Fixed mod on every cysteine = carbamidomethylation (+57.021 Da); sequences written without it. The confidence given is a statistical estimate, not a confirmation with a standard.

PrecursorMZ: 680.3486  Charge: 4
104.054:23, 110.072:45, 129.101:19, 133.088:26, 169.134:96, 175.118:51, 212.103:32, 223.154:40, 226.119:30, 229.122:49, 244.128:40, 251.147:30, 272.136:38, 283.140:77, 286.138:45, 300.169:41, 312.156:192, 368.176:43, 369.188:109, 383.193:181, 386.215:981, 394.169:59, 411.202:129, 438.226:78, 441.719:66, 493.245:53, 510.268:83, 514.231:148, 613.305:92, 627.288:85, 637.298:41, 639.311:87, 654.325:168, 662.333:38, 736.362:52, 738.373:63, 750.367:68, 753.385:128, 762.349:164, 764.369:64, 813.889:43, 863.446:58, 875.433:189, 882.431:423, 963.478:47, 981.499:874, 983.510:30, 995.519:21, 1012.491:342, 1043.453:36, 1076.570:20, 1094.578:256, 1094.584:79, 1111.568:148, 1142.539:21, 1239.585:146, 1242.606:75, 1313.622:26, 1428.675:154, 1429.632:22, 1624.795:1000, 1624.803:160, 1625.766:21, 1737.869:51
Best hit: DKPNAQVEVIPVDAMVHLNFDPNR [98%]
Modified residues: none
Chemical formula: C119H188N34O37S
Calculated monoisotopic mass: 2717.3595 Da
Error: +2.1 ppm
Explained intensity: 80%
Cleavages seen: 16 of 23
Stretches of unproven order: D1-K2, P3-Q6, N19-D21, P22-N23
Marked peaks: 175.118 -> y1 +R; 386.215 -> y3 +PN; 762.349 -> y6 +NFD; 875.433 -> y7 +L; 438.226 -> y7++; 1012.491 -> y8 +H; 1111.568 -> y9 +V; 1242.606 -> y10 +M; 1313.622 -> y11 +A; 1428.675 -> y12 +D; 764.369 -> y13++ +V; 1624.795 -> y14 +P; 1737.869 -> y15 +I; 983.510 -> y17++ +EV; 244.128 -> b2 +DK; 654.325 -> b6; 753.385 -> b7 +V; 882.431 -> b8 +E; 441.719 -> b8++; 981.499 -> b9 +V; 1094.584 -> b10 +I; 272.136 -> y2-NH3; 369.188 -> y3-NH3; 226.119 -> b2-H2O; 637.298 -> b6-NH3; 736.362 -> b7-NH3; 963.478 -> b9-H2O; 1076.570 -> b10-H2O; 212.103 -> int(PN); 283.140 -> int(PNA); 286.138 -> int(VDA); 312.156 -> int(PVD); 368.176 -> int(MVH); 383.193 -> int(PVDA); 510.268 -> int(PNAQV); 514.231 -> int(PVDAM); 613.305 -> int(PVDAMV); 639.311 -> int(PNAQVE); 104.054 -> Imm-M; 110.072 -> Imm-H

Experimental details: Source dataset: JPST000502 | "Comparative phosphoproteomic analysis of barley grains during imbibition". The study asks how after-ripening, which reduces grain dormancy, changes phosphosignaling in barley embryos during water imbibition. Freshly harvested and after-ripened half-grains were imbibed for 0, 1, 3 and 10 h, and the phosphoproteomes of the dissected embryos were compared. Digestion was done with trypsin. Spectrometer: TripleTOF 5600.